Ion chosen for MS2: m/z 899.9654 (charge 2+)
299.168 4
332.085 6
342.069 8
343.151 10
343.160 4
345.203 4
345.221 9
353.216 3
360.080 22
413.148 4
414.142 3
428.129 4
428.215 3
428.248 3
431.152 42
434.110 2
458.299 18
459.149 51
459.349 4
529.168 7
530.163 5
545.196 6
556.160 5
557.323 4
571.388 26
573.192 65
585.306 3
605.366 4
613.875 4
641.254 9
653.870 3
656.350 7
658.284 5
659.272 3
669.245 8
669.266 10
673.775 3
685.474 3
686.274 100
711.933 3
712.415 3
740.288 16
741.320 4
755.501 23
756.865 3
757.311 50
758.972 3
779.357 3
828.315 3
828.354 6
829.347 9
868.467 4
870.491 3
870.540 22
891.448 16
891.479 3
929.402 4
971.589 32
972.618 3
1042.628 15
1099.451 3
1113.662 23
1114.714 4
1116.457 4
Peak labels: 345.221 (y3), 458.299 (y4), 571.388 (y5), 755.501 (y7), 870.540 (y8), 971.589 (y9), 1042.628 (y10), 1113.662 (y11), 557.323 (y11^2), 613.875 (y12^2), 360.080 (b3), 459.149 (b4), 573.192 (b5), 686.274 (b6), 757.311 (b7), 828.354 (b8), 929.402 (b9), 605.366 (y12-17^2), 711.933 (y14-17^2), 342.069 (b3-18), 556.160 (b5-17), 669.245 (b6-17), 740.288 (b7-17), 332.085 (a3), 545.196 (a5), 658.284 (a6), 891.448 (precursor-17^2), 299.168 (int. NIA), 343.160 (int. EVN)
Candidate peptides:
* C[Pyro-carbamidomethyl]SEVNIAATDAILILGR	0.70

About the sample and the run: Enzyme: trypsin.